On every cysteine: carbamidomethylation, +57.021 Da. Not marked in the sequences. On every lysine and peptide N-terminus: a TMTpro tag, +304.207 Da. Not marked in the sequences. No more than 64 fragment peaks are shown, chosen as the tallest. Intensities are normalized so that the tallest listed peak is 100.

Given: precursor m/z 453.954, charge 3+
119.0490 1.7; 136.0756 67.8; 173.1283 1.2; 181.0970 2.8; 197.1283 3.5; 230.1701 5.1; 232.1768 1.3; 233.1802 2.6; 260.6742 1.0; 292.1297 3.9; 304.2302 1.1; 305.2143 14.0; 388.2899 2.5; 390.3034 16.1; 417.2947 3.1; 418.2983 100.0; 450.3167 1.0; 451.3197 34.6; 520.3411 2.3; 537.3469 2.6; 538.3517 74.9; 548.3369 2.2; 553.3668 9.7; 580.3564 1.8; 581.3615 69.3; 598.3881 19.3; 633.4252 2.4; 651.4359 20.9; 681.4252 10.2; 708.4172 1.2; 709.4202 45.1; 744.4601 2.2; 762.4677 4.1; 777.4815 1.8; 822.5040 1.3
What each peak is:
b1: 418.2983
y2: 538.3517
b2: 581.3615
immonium Y: 136.0756
y1: 451.3197
a1: 390.3034
tag ion: 305.2143
a2: 553.3668
y5-NH3: 762.4677
y2-H2O: 520.3411
b5: 822.5040
y2-H2O 2+: 260.6742
Putative peptide: LYVAASK, probability 55%; else IVASFSK, probability 20%
Another sequence also explains some of the peaks.
Precursor neutral mass: 1358.840 Da

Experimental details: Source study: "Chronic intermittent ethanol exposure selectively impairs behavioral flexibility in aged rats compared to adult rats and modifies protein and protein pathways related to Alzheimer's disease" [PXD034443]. organism=Rattus norvegicus. Sample details: material: hippocampus; time: aged (70 weeks old at start); tmt mix: ethanol gavage and water gavage rats; fraction: 19. The peptides result from digestion with trypsin. The measurements were made on Q Exactive HF.